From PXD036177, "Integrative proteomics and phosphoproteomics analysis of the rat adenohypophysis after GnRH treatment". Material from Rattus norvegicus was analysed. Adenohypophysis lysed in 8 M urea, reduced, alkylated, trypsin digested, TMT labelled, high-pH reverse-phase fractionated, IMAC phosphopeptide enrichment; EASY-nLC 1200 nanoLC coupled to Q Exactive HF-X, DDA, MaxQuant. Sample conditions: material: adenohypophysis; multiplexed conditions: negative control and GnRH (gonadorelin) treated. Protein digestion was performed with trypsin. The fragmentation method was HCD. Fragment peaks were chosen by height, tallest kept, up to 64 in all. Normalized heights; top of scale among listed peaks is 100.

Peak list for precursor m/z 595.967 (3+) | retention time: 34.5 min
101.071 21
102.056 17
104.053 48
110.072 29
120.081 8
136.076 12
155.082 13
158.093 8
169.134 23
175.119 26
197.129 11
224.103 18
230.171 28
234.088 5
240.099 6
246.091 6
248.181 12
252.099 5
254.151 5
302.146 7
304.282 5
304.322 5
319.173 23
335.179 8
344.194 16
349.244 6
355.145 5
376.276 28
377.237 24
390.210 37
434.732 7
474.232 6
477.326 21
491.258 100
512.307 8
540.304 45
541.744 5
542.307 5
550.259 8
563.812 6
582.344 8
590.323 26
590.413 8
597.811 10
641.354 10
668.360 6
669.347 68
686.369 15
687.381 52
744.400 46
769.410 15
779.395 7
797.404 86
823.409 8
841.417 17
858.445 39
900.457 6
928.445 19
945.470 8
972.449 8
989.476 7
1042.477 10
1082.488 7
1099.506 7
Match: [TMT6plex]-FYEQMNGPVTAGSR (confidence 0.99)
Calculated monoisotopic mass: 1784.8719 Da | Share of listed intensity explained: 79% | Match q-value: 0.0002 | Residues the ladder does not order: G12-S13
Annotation: 101.07 [immonium Q], 102.06 [immonium E], 104.05 [immonium M], 120.08 [immonium F], 136.08 [immonium Y], 155.08 [int. GP], 158.09 [y1-NH3], 169.13 [int. PV-CO], 175.12 [y1], 197.13 [int. PV], 230.17 [cleaved tag], 246.09 [int. MN], 254.15 [int. GPV], 302.15 [y3-NH3], 319.17 [y3], 344.19 [y7++], 349.24 [a1], 377.24 [b1], 390.21 [y4], 474.23 [y5-NH3], 491.26 [y5], 512.31 [a2], 540.30 [b2], 590.32 [y6], 641.35 [a3], 669.35 [b3], 687.38 [y7], 744.40 [y8], 769.41 [a4], 779.40 [b4-H2O], 797.40 [b4], 841.42 [y9-NH3], 858.45 [y9], 928.45 [b5], 972.45 [y10-NH3], 989.48 [y10], 1042.48 [b6], 1082.49 [b7-NH3], 1099.51 [b7]